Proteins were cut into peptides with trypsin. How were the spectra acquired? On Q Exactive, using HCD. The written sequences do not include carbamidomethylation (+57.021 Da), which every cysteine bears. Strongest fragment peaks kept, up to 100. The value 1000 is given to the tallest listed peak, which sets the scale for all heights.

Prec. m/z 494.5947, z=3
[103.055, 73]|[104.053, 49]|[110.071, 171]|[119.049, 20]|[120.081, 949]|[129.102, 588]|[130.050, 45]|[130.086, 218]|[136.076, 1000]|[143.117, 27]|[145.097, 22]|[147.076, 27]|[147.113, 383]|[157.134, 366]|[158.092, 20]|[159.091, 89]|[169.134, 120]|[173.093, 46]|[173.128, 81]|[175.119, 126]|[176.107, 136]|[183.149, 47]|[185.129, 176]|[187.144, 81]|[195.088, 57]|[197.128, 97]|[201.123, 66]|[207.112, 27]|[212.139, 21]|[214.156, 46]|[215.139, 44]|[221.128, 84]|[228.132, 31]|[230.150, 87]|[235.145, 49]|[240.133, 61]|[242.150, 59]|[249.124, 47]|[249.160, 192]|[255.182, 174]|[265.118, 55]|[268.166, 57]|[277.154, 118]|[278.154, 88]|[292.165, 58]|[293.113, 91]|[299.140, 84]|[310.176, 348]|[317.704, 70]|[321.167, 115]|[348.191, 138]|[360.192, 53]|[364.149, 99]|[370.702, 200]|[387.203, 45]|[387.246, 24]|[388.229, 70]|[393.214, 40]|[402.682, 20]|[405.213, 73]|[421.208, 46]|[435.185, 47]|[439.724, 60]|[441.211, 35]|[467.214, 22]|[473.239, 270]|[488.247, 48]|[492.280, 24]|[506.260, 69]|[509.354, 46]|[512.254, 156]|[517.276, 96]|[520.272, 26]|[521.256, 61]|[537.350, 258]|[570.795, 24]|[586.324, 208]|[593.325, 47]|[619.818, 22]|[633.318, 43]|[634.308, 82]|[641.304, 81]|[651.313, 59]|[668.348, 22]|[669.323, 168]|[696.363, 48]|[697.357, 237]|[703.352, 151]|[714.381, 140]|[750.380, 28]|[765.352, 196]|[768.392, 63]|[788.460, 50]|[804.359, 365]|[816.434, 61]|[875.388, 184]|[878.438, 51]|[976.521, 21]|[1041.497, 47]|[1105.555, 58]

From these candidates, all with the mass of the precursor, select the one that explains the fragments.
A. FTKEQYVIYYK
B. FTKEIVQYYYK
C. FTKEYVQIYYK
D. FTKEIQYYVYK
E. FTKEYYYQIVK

Option C, FTKEYVQIYYK. In terms of matched b and y ions, the counts are 9 for A, 7 for B, 11 for C, 6 for D and 6 for E.

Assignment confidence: confident
Ions assigned: 120.081 is F immonium, 129.102 is y1-H2O, 130.086 is y1-NH3, 136.076 is Y immonium, 147.076 is y2-NH3(2+), 147.113 is y1, 221.128 is a2, 249.124 is b2, 292.165 is y2-H2O, 310.176 is y2, 360.192 is b3-NH3, 405.213 is int QIY, 421.208 is int KEY, 439.724 is b7-H2O(2+), 473.239 is y3, 488.247 is b4-H2O, 506.260 is b4, 586.324 is y4, 651.313 is b5-H2O, 669.323 is b5, 697.357 is y5-NH3, 714.381 is y5, 750.380 is b6-H2O, 768.392 is b6, 878.438 is b7-H2O, 976.521 is y7, 1105.555 is y8